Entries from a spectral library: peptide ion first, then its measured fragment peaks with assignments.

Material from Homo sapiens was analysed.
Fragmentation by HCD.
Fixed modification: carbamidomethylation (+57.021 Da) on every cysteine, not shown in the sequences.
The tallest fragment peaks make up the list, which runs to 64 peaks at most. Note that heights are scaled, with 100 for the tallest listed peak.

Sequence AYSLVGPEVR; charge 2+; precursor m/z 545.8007
110.072	2	?
120.081	5	?
129.102	4	internal VG-CO
136.076	31	Imm-Y
147.113	2	?
157.097	1	internal VG
173.129	10	internal SL-CO
175.119	8	y1
185.166	1	internal LV-CO
201.124	9	internal SL
207.113	44	a2
207.133	2	?
213.161	2	internal LV
227.102	2	internal PE
235.108	20	b2
250.646	1	?
251.103	2	internal YS
272.171	1	?
274.188	18	y2
282.182	2	internal SLV-H2O
284.126	2	internal GPE
294.952	4	?
300.193	5	internal SLV
304.130	28	b3-H2O
322.140	18	b3
328.691	1	y6++
346.176	4	?
353.220	1	?
371.227	1	?
372.191	1	?
374.904	1	?
376.896	1	?
385.220	2	y3-H2O
389.221	9	?
407.231	2	a4
417.214	13	b4-H2O
419.745	2	y8-H2O++
435.220	4	b4
483.258	2	y4-NH3
488.286	1	?
500.283	18	y4
513.279	6	?
516.281	2	b5-H2O
526.891	1	?
534.290	1	b5
540.278	5	y5-NH3
557.306	100	y5
641.345	2	?
644.407	1	?
645.413	1	?
656.374	65	y6
677.310	2	?
714.389	1	?
724.375	1	?
725.360	1	?
769.456	18	y7
778.350	6	?
780.378	1	?
838.462	1	?
845.884	1	?
856.489	57	y8
891.431	2	?
904.514	2	?
1042.802	1	?
Confidence in the match: 99%